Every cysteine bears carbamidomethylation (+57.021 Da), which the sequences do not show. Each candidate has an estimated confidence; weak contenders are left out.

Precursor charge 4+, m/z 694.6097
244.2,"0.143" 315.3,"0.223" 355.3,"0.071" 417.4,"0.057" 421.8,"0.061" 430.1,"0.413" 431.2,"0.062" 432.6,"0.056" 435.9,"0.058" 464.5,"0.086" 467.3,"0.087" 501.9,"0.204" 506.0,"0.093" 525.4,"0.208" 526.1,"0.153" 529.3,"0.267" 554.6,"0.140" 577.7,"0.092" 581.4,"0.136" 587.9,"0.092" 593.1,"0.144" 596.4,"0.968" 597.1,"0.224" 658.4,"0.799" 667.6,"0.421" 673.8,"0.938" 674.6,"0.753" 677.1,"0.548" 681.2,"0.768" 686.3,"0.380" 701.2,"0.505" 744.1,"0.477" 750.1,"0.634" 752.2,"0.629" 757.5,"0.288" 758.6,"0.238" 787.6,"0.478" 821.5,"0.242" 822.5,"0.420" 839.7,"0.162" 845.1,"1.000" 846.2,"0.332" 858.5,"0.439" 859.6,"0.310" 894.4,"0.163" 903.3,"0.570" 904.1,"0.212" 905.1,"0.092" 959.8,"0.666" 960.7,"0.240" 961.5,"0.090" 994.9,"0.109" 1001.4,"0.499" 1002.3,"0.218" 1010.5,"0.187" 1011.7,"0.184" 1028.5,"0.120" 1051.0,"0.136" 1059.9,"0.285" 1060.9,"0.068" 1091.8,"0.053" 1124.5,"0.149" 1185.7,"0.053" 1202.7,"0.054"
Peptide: (+26.02)-NHEEEVKGLQAQIASSGLTVEVDAPK, probability 50%
Neutral mass: 2774.410 Da
Peak identities:
845.1 b24+++
673.8 b19+++
658.4 y6
959.8 b18++
750.1 b21+++
752.2 b13++
903.3 b17++
787.6 b14++
858.5 y8
430.1 y4 or y8++
859.6 y8 M+1
757.5 y7
1059.9 b20++
529.3 y5
315.3 y3
525.4 b14+++
501.9 b13+++
1010.5 b19++ or y10-H2O
1124.5 b21++
244.2 y2
554.6 b15+++
1028.5 y10
1202.7 y12

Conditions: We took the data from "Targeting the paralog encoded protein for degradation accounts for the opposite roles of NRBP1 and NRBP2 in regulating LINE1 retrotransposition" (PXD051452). Sample: Homo sapiens. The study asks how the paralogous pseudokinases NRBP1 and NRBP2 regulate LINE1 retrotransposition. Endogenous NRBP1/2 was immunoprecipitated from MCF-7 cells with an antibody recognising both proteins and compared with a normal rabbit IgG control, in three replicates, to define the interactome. Sample conditions: strain: MCF-7; material: cells; extract: immunoprecipitate, in-gel trypsin digest. Protein cleavage by trypsin. Fragments were measured at unit resolution, so match them within 0.5 m/z.